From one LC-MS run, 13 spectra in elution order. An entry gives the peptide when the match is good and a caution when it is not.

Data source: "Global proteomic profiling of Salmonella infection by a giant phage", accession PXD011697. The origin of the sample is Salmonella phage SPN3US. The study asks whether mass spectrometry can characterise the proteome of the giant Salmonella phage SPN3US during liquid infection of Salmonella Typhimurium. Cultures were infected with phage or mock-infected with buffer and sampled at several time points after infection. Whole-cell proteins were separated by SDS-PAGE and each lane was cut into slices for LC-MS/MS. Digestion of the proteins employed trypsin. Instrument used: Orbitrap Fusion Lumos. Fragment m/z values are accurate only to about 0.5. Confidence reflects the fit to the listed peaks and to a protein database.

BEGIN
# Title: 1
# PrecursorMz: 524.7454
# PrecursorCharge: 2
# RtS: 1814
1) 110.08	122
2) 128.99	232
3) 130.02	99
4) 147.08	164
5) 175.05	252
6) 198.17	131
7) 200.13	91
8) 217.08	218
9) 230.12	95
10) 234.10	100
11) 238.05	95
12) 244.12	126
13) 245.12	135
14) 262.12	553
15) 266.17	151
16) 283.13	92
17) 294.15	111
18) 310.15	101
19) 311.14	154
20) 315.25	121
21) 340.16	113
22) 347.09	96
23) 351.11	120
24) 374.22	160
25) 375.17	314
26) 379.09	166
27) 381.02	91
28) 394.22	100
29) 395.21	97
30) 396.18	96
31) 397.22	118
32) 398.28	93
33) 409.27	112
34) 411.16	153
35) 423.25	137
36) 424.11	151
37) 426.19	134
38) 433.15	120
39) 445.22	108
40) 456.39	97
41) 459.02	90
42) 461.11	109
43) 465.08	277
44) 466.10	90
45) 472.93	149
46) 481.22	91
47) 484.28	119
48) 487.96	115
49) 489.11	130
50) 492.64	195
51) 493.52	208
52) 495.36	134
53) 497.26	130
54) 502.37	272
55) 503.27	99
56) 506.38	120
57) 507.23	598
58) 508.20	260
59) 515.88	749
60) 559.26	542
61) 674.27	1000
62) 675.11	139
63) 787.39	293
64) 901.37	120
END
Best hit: M(+15.99)NIN(+0.98)GGAAQR
ID confidence: near certain
PTMs: oxidation on M1 and deamidation on N4
Identified fragments: 175.05 (y1), 234.10 (a2), 244.12 (b2-H2O), 245.12 (b2-NH3), 262.12 (b2), 347.09 (a3), 374.22 (y3), 375.17 (b3), 394.22 (y8++), 445.22 (y4), 502.37 (y5), 503.27 (y5 iso1), 515.88 (p-H2O++), 559.26 (y6), 674.27 (y7), 675.11 (y7 iso1), 787.39 (y8), 901.37 (y9)

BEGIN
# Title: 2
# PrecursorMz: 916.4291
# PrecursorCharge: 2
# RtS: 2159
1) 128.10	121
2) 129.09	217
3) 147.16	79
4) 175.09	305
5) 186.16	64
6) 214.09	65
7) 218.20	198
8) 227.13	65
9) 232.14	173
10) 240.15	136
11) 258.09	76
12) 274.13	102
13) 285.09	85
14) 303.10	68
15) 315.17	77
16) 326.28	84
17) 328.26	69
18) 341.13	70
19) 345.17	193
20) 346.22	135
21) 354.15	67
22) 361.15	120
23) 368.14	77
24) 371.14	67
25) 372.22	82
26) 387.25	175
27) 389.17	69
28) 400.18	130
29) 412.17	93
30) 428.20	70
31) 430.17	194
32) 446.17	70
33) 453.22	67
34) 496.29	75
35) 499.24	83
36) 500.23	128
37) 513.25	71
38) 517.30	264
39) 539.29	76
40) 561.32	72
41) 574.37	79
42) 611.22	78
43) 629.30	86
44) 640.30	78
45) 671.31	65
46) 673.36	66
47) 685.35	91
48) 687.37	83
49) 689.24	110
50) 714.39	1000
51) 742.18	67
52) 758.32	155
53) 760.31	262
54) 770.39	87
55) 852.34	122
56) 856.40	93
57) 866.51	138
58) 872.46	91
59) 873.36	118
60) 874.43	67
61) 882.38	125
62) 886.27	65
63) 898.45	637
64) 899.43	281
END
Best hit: EKGAQN(+0.98)GC(+57.02)IIAGDSPDAK
ID confidence: very likely
PTMs: deamidation on N6 and carbamidomethylation on C8 | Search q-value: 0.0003
Identified fragments: 129.09 (y1-H2O), 147.16 (y1), 218.20 (y2), 240.15 (b2-H2O), 258.09 (b2), 368.14 (b4-H2O), 412.17 (y4-H2O), 430.17 (y4), 496.29 (b5-H2O), 499.24 (y5-H2O), 500.23 (y5-NH3), 517.30 (y5), 611.22 (b6-H2O), 629.30 (b6), 671.31 (y7-H2O), 689.24 (y7), 760.31 (y8), 856.40 (y9-NH3), 873.36 (y9), 874.43 (y9 iso1)

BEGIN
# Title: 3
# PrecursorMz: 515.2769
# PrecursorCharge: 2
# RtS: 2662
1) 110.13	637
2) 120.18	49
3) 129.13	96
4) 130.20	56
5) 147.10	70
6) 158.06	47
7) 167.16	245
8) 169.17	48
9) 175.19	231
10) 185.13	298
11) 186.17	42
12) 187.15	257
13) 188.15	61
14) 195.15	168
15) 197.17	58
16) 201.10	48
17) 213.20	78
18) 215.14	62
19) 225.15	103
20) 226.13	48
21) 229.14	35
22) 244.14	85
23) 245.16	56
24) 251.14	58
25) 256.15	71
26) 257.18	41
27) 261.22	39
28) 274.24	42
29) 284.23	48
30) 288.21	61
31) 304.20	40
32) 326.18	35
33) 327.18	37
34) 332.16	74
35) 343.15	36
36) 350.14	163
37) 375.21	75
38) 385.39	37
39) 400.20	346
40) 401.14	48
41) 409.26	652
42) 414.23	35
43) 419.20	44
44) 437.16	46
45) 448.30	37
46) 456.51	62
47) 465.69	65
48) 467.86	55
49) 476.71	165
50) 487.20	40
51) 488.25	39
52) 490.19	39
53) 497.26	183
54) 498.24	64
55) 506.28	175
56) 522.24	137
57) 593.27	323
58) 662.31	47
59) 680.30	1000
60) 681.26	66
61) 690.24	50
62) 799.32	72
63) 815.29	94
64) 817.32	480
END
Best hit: (+42.01)-GLHSAFTVR
ID confidence: very likely
PTMs: acetylation on the N-terminus | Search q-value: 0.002
Identified fragments: 110.13 (H immonium), 120.18 (F immonium), 158.06 (y1-NH3), 175.19 (y1), 185.13 (a2), 195.15 (b2-H2O), 213.20 (b2), 256.15 (y2-H2O), 274.24 (y2), 332.16 (b3-H2O), 350.14 (b3), 375.21 (y3), 400.20 (y7-H2O++), 409.26 (y7++), 419.20 (b4-H2O), 437.16 (b4), 490.19 (b5-H2O), 506.28 (p-H2O++), 522.24 (y4), 593.27 (y5), 662.31 (y6-H2O), 680.30 (y6), 681.26 (y6 iso1), 799.32 (y7-H2O), 817.32 (y7)

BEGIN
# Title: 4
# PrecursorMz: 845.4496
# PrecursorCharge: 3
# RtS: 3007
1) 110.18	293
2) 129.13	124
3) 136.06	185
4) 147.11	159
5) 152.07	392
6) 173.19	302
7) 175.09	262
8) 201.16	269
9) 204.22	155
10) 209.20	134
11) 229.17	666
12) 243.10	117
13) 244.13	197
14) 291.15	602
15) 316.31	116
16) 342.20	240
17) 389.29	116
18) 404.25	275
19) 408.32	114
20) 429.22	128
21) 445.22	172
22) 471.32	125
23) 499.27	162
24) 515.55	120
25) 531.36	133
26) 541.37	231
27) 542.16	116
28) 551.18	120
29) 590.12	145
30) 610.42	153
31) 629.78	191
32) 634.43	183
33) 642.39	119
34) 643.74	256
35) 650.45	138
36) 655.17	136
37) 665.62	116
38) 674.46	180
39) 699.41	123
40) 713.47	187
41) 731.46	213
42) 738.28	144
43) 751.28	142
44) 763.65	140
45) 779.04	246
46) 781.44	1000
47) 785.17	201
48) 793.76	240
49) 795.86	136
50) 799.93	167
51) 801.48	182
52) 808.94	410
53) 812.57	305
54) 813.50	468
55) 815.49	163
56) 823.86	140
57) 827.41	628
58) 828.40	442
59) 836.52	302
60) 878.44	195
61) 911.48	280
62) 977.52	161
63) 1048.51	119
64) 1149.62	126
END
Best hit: EITGGLDDTQLRNLETRLGYLR with an M+1 precursor
ID confidence: long shot
Identified fragments: 136.06 (Y immonium), 175.09 (y1), 243.10 (b2), 316.31 (a3), 389.29 (y6++), 650.45 (b12++), 655.17 (y16+++), 801.48 (b8), 878.44 (y7)

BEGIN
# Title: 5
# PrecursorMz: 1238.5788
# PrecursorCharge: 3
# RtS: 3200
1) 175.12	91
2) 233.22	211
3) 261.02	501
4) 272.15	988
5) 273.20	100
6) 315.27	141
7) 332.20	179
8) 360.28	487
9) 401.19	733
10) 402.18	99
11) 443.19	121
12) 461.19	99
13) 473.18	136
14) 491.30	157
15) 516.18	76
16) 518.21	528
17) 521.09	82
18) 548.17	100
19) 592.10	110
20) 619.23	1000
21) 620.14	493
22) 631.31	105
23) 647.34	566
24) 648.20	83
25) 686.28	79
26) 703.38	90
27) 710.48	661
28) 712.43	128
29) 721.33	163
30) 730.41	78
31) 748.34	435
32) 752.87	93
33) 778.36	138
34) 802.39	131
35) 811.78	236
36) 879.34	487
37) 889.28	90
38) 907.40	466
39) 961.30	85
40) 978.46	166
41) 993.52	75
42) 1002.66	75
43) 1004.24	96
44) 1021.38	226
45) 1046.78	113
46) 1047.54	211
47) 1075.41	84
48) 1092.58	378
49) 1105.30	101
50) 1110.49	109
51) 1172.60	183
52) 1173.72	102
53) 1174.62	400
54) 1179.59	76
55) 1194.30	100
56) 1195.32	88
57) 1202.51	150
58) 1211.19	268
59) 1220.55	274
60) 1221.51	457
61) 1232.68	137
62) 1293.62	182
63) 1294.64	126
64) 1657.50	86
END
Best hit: REVRPPAGWEDPNGTNNSDSN(+0.98)GTPQAPRPVDEPR
ID confidence: long shot
Identified fragments: 175.12 (y1), 272.15 (y2), 401.19 (y3), 402.18 (y3 iso1), 516.18 (y4), 631.31 (y11++ or b17+++), 647.34 (b11++), 710.48 (y13++), 712.43 (y6), 752.87 (b13++), 778.36 (a7), 889.28 (y25+++ or b16++), 1046.78 (b19++), 1105.30 (b31+++ or y21++), 1211.19 (y23++), 1232.68 (p-H2O+++), 1293.62 (b11), 1294.64 (b11 iso1), 1657.50 (b31++)

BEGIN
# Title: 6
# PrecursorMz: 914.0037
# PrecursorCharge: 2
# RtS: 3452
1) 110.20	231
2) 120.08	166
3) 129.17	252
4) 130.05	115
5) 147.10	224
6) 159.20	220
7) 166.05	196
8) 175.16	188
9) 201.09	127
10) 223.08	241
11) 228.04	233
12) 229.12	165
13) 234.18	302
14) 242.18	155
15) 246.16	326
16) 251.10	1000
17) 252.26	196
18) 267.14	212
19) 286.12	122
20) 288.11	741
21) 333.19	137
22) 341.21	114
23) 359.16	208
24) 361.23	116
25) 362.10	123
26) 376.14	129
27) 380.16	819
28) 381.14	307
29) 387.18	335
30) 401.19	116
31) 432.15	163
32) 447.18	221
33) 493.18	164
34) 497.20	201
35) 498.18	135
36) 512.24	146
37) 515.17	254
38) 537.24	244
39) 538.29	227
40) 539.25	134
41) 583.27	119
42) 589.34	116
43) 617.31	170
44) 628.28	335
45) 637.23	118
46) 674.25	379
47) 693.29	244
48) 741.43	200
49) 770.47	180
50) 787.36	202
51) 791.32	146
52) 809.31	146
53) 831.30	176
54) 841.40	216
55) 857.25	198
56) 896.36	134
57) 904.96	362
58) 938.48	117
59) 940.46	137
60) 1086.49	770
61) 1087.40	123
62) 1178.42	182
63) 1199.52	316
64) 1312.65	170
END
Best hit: TGEVQLLGNQIGK(+57.02)ADVK
ID confidence: very likely
PTMs: carbamidomethylation on K13 | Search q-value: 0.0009 | Protein's organism: Salmonella phage
Identified fragments: 129.17 (y1-H2O), 147.10 (y1), 159.20 (b2), 228.04 (y2-H2O), 246.16 (y2), 288.11 (b3), 359.16 (a4), 361.23 (y3), 387.18 (b4), 432.15 (y4), 497.20 (b5-H2O), 515.17 (b5), 617.31 (y5), 628.28 (b6), 674.25 (y6), 741.43 (b7), 787.36 (y7), 904.96 (p-H2O++), 1086.49 (y10), 1087.40 (y10 iso1), 1199.52 (y11), 1312.65 (y12)

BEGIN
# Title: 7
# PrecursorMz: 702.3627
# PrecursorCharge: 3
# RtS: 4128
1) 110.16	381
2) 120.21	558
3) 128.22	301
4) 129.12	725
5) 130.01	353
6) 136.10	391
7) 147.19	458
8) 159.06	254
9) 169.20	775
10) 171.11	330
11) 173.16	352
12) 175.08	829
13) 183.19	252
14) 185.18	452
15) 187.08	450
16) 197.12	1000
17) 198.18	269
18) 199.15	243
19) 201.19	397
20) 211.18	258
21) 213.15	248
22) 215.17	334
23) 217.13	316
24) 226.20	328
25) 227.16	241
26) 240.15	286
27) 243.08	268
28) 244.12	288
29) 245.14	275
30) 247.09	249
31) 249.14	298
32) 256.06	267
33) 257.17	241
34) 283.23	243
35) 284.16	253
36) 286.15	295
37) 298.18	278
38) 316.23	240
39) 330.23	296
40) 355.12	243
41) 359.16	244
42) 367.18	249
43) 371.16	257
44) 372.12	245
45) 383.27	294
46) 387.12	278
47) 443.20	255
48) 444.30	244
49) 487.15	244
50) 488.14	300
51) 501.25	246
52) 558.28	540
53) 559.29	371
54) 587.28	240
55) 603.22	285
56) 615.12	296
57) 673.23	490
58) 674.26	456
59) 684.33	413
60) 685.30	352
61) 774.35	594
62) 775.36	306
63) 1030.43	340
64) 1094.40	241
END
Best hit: (+42.01)-SEGRIVFDGQSLDTLNRR
ID confidence: likely
Identified fragments: 120.21 (F immonium), 175.08 (y1), 330.23 (y5++), 558.28 (y4), 684.33 (b6), 774.35 (y6), 775.36 (y6 iso1)

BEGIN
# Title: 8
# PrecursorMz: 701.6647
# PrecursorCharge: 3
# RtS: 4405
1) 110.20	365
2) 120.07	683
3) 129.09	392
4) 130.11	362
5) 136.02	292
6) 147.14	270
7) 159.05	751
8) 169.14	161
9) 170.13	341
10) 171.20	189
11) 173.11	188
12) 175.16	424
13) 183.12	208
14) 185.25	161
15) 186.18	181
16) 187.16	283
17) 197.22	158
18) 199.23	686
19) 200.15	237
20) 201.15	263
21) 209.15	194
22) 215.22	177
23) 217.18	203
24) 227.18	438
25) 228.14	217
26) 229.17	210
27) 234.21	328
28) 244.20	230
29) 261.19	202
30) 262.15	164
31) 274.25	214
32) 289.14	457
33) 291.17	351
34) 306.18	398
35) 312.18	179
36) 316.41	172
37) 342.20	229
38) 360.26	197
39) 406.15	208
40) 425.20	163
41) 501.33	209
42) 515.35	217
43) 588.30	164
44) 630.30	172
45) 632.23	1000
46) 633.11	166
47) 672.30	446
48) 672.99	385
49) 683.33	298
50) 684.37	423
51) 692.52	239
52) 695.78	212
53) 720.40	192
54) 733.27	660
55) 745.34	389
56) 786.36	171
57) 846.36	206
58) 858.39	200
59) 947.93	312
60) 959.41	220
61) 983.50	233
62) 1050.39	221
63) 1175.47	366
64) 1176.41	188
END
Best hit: WFNESK(+57.02)GFGFITPEDGSK
ID confidence: toss-up
Other possibilities: (+57.02)-WFNESKGFGFITPEDGSK (long shot)
Too few site-determining ions to place the modification firmly.
Identified fragments (best match): 120.07 (F immonium), 129.09 (y1-H2O), 147.14 (y1), 159.05 (W immonium), 217.18 (y2-NH3), 234.21 (y2), 291.17 (y3), 306.18 (a2), 406.15 (y4), 425.20 (b6++), 632.23 (y6), 633.11 (y6 iso1), 695.78 (p-H2O+++), 720.40 (y13++), 733.27 (y7), 846.36 (y8), 959.41 (y17++), 1050.39 (y10)

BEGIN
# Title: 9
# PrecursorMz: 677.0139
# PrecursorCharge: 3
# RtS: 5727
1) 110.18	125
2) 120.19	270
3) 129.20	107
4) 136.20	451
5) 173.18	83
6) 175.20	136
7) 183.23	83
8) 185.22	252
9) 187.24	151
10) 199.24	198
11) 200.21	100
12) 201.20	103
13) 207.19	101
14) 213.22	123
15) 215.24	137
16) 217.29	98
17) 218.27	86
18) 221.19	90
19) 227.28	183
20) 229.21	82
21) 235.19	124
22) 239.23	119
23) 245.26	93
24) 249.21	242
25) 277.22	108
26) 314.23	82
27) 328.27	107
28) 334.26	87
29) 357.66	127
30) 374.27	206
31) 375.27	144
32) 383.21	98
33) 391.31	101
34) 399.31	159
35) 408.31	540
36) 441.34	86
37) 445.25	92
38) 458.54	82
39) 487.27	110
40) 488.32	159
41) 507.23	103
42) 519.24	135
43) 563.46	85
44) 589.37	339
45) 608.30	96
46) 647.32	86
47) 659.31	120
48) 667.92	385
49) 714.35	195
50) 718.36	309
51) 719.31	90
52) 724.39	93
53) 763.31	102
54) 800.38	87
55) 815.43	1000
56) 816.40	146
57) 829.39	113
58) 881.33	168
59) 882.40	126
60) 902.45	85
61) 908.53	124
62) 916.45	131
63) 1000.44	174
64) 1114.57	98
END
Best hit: LYTAW(+31.99)FADLTPETLVTR
ID confidence: very likely
PTMs: dioxidation on W5 | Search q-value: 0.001
Identified fragments: 120.19 (F immonium), 136.20 (Y immonium), 175.20 (y1), 249.21 (a2), 277.22 (b2), 375.27 (y3), 408.31 (y7++), 488.32 (y4), 589.37 (y5), 647.32 (b11-H2O++), 718.36 (y6), 719.31 (y6 iso1), 815.43 (y7), 816.40 (y7 iso1), 916.45 (y8), 1000.44 (b8)

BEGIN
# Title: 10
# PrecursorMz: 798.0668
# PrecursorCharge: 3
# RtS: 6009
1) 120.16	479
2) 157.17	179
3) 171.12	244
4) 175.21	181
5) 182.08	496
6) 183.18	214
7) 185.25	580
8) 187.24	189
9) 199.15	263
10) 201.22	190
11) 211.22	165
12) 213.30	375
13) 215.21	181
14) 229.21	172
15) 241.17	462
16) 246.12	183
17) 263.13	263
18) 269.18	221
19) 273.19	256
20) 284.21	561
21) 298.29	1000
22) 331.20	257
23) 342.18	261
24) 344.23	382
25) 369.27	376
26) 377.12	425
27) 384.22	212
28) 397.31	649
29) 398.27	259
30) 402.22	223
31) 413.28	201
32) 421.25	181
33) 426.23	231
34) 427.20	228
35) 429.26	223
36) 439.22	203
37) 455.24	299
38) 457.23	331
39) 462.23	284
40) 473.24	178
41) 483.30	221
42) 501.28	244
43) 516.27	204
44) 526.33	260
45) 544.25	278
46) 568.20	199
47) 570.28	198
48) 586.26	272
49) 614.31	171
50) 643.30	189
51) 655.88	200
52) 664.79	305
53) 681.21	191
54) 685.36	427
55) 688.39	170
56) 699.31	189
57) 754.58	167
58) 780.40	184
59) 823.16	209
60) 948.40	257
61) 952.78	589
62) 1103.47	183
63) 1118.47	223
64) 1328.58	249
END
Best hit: AILAWAEENMHAPKM(+15.99)GKQHGR with an M+1 precursor
ID confidence: long shot
Other possibilities: AILAWAEENM(+15.99)HAPKMGKQHGR with an M+1 precursor (long shot)
Too few site-determining ions to place the modification firmly.
Identified fragments (best match): 157.17 (a2 or y1-H2O), 175.21 (y1), 185.25 (b2), 215.21 (y2-NH3), 298.29 (b3), 369.27 (y3 or b4), 754.58 (y13++), 948.40 (b17++)

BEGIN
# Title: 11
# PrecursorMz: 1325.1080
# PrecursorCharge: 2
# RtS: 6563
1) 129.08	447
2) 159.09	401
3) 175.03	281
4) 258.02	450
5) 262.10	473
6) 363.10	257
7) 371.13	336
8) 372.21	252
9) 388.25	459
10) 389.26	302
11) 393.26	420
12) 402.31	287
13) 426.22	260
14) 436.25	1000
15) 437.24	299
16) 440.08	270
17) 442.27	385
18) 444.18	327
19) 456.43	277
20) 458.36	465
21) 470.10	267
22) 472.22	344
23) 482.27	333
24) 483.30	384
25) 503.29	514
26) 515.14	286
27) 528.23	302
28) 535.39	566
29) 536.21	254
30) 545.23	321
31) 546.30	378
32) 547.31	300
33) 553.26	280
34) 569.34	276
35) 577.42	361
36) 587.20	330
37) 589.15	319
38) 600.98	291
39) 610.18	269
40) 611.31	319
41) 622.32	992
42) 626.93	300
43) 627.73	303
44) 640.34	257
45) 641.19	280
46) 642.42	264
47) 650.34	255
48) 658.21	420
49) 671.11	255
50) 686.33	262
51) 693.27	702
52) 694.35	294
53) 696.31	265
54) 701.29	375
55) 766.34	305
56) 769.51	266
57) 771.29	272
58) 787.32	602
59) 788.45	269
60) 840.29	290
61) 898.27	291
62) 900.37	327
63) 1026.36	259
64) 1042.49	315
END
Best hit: ASEQELEQMASALFASDFASVSSDK with an M+1 precursor
ID confidence: near certain
PTMs: none | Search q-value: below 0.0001
Identified fragments: 129.08 (y1-H2O), 159.09 (b2), 262.10 (y2), 436.25 (y4), 437.24 (y4 iso1), 528.23 (b5-NH3), 535.39 (y5), 536.21 (y5 iso1), 545.23 (b5), 622.32 (y6), 640.34 (b6-H2O), 641.19 (b6-NH3), 658.21 (b6), 693.27 (y7), 694.35 (y7 iso1), 766.34 (y15++), 787.32 (b7), 788.45 (b7 iso1), 840.29 (y8), 898.27 (b8-NH3), 1042.49 (y10)

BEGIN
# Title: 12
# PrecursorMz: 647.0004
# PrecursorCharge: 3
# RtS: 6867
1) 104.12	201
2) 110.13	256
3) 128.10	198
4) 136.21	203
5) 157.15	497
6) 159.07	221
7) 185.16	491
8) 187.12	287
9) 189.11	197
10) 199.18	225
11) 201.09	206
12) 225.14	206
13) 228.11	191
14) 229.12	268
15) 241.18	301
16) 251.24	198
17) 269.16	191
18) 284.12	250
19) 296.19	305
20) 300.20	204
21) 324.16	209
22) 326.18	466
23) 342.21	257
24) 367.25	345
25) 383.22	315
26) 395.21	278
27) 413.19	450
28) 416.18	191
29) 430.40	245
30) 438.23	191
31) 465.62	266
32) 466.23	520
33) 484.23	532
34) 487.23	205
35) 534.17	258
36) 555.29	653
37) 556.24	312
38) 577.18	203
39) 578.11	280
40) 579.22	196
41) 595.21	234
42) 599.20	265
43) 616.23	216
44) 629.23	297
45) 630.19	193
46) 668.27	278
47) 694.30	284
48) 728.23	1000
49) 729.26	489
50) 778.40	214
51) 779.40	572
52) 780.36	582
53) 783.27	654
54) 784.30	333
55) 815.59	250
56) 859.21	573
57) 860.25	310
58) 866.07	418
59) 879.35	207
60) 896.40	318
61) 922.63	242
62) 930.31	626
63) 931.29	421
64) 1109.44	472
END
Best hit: (+42.01)-LLNSEEMALLDIAASHVA
ID confidence: likely
Identified fragments: 104.12 (M immonium), 110.13 (H immonium), 128.10 (a1), 189.11 (y2), 241.18 (a2), 269.16 (b2), 326.18 (y3), 383.22 (b3), 395.21 (y4-H2O), 413.19 (y4), 484.23 (y5), 555.29 (y6), 556.24 (y6 iso1), 599.20 (b5), 668.27 (y7), 728.23 (b6 or b13++), 783.27 (y8), 784.30 (y8 iso1), 859.21 (b7), 860.25 (b7 iso1), 896.40 (y9), 930.31 (b8), 931.29 (b8 iso1)

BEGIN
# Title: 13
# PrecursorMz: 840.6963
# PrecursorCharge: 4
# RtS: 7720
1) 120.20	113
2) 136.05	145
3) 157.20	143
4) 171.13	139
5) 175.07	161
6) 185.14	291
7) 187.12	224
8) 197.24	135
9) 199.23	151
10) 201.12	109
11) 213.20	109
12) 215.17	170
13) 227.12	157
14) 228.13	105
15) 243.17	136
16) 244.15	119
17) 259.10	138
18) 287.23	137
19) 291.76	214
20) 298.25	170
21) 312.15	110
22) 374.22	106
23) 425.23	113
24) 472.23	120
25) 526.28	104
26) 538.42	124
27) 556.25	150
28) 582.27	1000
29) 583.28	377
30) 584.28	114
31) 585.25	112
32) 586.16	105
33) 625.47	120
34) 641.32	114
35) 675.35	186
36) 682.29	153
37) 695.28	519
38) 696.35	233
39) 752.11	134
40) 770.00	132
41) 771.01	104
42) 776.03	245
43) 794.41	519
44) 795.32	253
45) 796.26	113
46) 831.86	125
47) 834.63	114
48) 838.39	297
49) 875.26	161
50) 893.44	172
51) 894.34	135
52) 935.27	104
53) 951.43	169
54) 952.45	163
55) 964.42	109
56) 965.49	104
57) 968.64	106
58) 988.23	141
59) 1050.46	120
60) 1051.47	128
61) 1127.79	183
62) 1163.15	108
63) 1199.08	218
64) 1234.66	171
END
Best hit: LTQNPVLVHDDELIH(+57.02)ETLEAAAVVLPYFR
ID confidence: long shot
Other possibilities: LTQNPVLVH(+57.02)DDELIHETLEAAAVVLPYFR (long shot)
Too few site-determining ions to place the modification firmly.
Identified fragments (best match): 136.05 (Y immonium), 175.07 (y1), 187.12 (a2), 215.17 (b2), 243.17 (y3++), 291.76 (y4++), 526.28 (a5), 582.27 (y4), 583.28 (y4 iso1), 695.28 (y5), 696.35 (y5 iso1), 794.41 (y6), 795.32 (y6 iso1), 893.44 (y7), 964.42 (y8), 1127.79 (b19++), 1163.15 (b20++), 1199.08 (b21++)